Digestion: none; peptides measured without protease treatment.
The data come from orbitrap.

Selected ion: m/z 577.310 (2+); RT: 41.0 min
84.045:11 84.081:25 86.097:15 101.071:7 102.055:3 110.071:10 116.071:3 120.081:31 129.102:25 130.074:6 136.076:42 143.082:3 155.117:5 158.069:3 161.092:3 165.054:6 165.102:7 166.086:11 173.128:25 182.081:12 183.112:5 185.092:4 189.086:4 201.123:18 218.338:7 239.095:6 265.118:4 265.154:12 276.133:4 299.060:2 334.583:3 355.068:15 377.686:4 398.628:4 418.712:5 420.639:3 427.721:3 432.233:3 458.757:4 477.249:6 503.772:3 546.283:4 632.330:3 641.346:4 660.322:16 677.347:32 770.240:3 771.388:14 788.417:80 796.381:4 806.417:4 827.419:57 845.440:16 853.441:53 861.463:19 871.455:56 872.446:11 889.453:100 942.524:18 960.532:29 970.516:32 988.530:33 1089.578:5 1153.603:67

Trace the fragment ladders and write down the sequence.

With a charge of 2+, the precursor at m/z 577.310 amounts to 1152.605 Da as a neutral molecule.

Start at 1.007 (a proton) and follow the b series from the N-terminus:
b2 276.133: +275.126 = tentatively F + Q, or K + M(+15.99), order unknown
b3 432.233: +156.100 = R
b4 546.283: +114.050 = N
b5 660.322: +114.039 = N
b6 788.417: +128.095 = K
b7 889.453: +101.036 = T
b8 988.530: +99.077 = V
Last b ion to whole peptide (MH+, less water): 147.07 = F

Result: {275.126}RNNKTVF, incomplete where a mass is shown.

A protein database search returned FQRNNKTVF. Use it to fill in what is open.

275.126 Da is FQ, whose residues add up to 275.127.
Total: 1152.604 Da calculated, 1152.605 Da from the precursor.

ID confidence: secure
Fragment ions:
166.086	y_1
265.154	y_2
503.772	y_8++
276.133	b_2
432.233	b_3
546.283	b_4
660.322	b_5
788.417	b_6
889.453	b_7
988.530	b_8
861.463	y_7-NH3
771.388	b_6-NH3
871.455	b_7-H2O
872.446	b_7-NH3
970.516	b_8-H2O
960.532	a_8
1153.603	precursor
173.128	int TV-CO
183.112	int TV-H2O
201.123	int TV
84.045	imm. Q-NH3
84.081	imm. K-NH3
101.071	imm. Q
120.081	imm. F